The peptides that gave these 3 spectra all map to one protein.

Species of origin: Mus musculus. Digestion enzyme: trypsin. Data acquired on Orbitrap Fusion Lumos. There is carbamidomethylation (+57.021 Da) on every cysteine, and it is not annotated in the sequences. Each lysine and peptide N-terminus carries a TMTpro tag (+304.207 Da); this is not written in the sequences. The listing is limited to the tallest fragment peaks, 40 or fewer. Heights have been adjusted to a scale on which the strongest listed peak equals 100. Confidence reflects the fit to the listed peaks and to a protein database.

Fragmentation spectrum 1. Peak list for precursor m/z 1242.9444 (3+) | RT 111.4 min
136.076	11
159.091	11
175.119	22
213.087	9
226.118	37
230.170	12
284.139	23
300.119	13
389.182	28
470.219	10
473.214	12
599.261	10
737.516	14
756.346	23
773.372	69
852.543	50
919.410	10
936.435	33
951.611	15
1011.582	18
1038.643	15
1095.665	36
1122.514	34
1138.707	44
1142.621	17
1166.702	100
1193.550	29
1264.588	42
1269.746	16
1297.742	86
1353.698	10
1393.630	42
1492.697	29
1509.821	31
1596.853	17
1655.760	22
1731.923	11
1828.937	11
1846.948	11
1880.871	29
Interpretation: KDVSGAMPDSYSPQYVEAAWYPWWER
Conf.: firm
Fragment annotation:
136.076	11	imm(Y)
159.091	11	imm(W)
175.119	22	y1
213.087	9	internal PD
226.118	37	internal PQ
230.170	12	?
284.139	23	internal PW
300.119	13	internal PDS
389.182	28	internal PQY
470.219	10	internal PWW
473.214	12	y3-NH3
599.261	10	internal PWWE
737.516	14	b1
756.346	23	y5-NH3
773.372	69	y5
852.543	50	b2
919.410	10	y6-NH3
936.435	33	y6
951.611	15	b3
1011.582	18	?
1038.643	15	b4
1095.665	36	b5
1122.514	34	y7
1138.707	44	a6
1142.621	17	?
1166.702	100	b6
1193.550	29	y8
1264.588	42	y9
1269.746	16	a7
1297.742	86	b7
1353.698	10	?
1393.630	42	y10
1492.697	29	y11
1509.821	31	b9
1596.853	17	b10
1655.760	22	y12
1731.923	11	?
1828.937	11	b12-H2O
1846.948	11	b12
1880.871	29	y14

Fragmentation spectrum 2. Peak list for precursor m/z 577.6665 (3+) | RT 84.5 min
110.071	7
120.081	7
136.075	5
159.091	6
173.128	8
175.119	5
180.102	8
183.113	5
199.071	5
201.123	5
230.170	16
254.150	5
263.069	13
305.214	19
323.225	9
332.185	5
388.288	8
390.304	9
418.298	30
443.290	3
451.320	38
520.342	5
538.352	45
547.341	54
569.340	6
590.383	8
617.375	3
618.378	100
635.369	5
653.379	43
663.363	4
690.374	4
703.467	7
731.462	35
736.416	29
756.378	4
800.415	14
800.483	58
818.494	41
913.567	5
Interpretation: LEAISIM[Oxidation]DSK
Conf.: firm
Fragment annotation:
110.071	7	?
120.081	7	?
136.075	5	?
159.091	6	?
173.128	8	internal IS-CO
175.119	5	?
180.102	8	?
183.113	5	internal IS-H2O
199.071	5	?
201.123	5	internal IS
230.170	16	?
254.150	5	?
263.069	13	internal M[Oxidation]D
305.214	19	tag ion
323.225	9	?
332.185	5	?
388.288	8	?
390.304	9	a1
418.298	30	b1
443.290	3	?
451.320	38	y1
520.342	5	y2-H2O
538.352	45	y2
547.341	54	b2
569.340	6	?
590.383	8	a3
617.375	3	?
618.378	100	b3
635.369	5	y3-H2O
653.379	43	y3
663.363	4	?
690.374	4	?
703.467	7	a4
731.462	35	b4
736.416	29	y4-CH4SO
756.378	4	?
800.415	14	y4
800.483	58	b5-H2O
818.494	41	b5
913.567	5	b6-H2O

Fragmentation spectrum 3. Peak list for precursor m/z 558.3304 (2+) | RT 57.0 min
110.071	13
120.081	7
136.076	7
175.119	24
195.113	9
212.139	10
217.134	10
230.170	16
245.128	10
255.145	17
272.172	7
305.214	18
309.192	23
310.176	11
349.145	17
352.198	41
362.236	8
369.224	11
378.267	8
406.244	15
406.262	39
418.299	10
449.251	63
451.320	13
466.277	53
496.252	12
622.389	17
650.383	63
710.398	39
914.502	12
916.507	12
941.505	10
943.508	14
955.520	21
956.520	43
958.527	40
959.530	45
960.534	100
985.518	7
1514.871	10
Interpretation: TPFPPPR
Conf.: firm
Fragment annotation:
110.071	13	?
120.081	7	imm(F)
136.076	7	?
175.119	24	y1
195.113	9	internal PP
212.139	10	?
217.134	10	internal PF-CO
230.170	16	?
245.128	10	internal PF
255.145	17	y2-NH3
272.172	7	y2
305.214	18	tag ion
309.192	23	?
310.176	11	?
349.145	17	?
352.198	41	y3-NH3
362.236	8	?
369.224	11	y3
378.267	8	a1
406.244	15	?
406.262	39	b1
418.299	10	?
449.251	63	y4-NH3
451.320	13	?
466.277	53	y4
496.252	12	?
622.389	17	a3
650.383	63	b3
710.398	39	y6
914.502	12	?
916.507	12	?
941.505	10	?
943.508	14	?
955.520	21	?
956.520	43	?
958.527	40	?
959.530	45	?
960.534	100	?
985.518	7	?
1514.871	10	?

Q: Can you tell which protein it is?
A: Valine--tRNA ligase (Vars1, Q9Z1Q9).

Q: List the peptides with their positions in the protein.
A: TPFPPPR (50-56), KDVSGAMPDSYSPQYVEAAWYPWWER (289-314), LEAISIMDSK (608-617).

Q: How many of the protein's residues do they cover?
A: 43 of 1263 residues; coverage 3%.